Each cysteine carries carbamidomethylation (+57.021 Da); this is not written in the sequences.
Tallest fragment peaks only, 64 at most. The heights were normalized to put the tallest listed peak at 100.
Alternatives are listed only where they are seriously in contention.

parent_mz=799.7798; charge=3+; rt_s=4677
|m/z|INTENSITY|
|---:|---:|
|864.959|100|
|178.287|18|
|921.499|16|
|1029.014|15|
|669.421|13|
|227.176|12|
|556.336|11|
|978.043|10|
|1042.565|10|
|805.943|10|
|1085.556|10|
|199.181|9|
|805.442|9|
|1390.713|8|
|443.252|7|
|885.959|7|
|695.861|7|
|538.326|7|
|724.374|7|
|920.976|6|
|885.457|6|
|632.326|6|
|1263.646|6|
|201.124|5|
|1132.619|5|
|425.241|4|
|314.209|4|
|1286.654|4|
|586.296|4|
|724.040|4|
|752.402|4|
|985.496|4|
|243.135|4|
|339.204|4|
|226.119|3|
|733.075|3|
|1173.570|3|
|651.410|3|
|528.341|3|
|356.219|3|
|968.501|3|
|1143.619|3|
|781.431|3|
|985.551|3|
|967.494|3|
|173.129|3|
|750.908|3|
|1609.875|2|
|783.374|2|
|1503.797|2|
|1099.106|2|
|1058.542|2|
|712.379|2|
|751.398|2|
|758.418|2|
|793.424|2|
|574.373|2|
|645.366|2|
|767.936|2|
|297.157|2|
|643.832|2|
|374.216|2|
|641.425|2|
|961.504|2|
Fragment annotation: a2 (173.129), b2 (201.124), internal PQ (226.119), internal IE (243.135), b3 (314.209), internal LPQ (339.204), internal LIE (356.219), y3 (374.216), b4-H2O (425.241), b4 (443.252), a5 (528.341), b5-H2O (538.326), b5 (556.336), y5 (586.296), a6 (641.425), b6-H2O (651.410), b6 (669.421), y12²⁺ (695.861), y19³⁺ (733.075), y13²⁺ (752.402), y15²⁺ (864.959), y16²⁺ (921.499), y17²⁺ (978.043), y18²⁺ (1042.565), y19²⁺ (1099.106), y12 (1390.713), y13 (1503.797)
Sequence: SLIELLPQLPLEQSHLPDAQR, 0.90
Intensity explained: 57% | Organism: Escherichia coli | Residues whose order the peaks leave open: S1-L2, P7-Q8, P10-L16, P17-D18, A19-R21
Apparently also in the isolation window: LLPHIPADQFPAQALACELYK [z=3] - b2 (227.176), b5 (574.373), y6 (783.374), y8 (967.494), b9 (985.551), b10 (1132.619), y11 (1263.646)

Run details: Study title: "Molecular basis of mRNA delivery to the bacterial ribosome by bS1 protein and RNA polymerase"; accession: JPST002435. Species of origin: Escherichia coli. Conditions of this sample: fraction: peptide SEC fraction 7. Peptides were generated by digestion with trypsin. Spectra were recorded on Orbitrap Fusion Lumos using HCD fragmentation.